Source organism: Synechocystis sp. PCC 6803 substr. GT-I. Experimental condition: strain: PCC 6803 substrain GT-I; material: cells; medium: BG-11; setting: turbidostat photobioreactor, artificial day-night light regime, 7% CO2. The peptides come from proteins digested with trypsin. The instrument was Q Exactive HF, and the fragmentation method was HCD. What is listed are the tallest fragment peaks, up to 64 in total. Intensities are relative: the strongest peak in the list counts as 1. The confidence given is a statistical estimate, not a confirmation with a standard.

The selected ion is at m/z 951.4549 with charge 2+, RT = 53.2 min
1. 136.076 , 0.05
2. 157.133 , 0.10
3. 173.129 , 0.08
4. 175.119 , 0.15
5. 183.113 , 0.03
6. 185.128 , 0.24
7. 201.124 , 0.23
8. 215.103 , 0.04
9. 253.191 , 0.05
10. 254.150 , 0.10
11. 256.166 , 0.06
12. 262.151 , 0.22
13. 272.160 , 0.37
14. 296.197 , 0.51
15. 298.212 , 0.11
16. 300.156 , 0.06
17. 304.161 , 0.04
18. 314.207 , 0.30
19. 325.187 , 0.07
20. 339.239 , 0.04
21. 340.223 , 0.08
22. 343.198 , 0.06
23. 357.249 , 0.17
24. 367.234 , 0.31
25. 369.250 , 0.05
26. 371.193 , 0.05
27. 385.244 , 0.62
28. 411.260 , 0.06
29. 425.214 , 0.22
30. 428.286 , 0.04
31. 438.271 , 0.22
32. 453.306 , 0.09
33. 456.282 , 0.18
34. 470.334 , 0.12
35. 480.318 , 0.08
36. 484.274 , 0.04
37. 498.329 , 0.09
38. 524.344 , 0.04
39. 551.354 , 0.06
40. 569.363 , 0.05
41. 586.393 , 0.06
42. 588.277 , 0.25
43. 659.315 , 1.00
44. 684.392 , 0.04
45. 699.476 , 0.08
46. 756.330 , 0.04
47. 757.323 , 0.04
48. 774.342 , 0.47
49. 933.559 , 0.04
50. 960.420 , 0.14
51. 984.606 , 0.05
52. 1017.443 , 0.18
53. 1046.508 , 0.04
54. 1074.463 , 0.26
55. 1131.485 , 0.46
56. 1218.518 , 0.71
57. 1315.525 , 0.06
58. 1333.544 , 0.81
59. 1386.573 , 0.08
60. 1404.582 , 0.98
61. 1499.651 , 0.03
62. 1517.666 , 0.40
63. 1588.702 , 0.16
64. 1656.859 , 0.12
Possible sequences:
- LSLALADSGGGWN[+0.9840]AYYSR (confidence 99%)
Error: -0.2 ppm; Share of listed intensity explained: 87%; Cleavages seen: 16 of 17; Protein match: N-acetylmuramoyl-L-alanine amidase (amiA, P73736); Organism: Synechocystis sp.; Measured neutral mass: 1900.895 Da
Fragment assignments:
m/z 136.076: imm(Y)
m/z 157.133: internal-LA-CO
m/z 173.129: a2
m/z 175.119: y1
m/z 183.113: b2-H2O
m/z 185.128: internal-LA
m/z 201.124: b2
m/z 254.150: internal-SLA-H2O
m/z 256.166: internal-ALA
m/z 262.151: y2
m/z 272.160: internal-SLA
m/z 296.197: b3-H2O
m/z 298.212: internal-LAL
m/z 300.156: internal-LAD
m/z 314.207: b3
m/z 357.249: a4
m/z 367.234: b4-H2O
m/z 369.250: internal-LALA
m/z 371.193: internal-ALAD
m/z 385.244: b4
m/z 425.214: y3
m/z 470.334: a5
m/z 480.318: b5-H2O
m/z 498.329: b5
m/z 551.354: b6-H2O
m/z 569.363: b6
m/z 588.277: y4
m/z 659.315: y5
m/z 684.392: b7
m/z 756.330: y6-H2O
m/z 774.342: y6
m/z 960.420: y7
m/z 1017.443: y8
m/z 1074.463: y9
m/z 1131.485: y10
m/z 1218.518: y11
m/z 1315.525: y12-H2O
m/z 1333.544: y12
m/z 1386.573: y13-H2O
m/z 1404.582: y13
m/z 1499.651: y14-H2O
m/z 1517.666: y14
m/z 1588.702: y15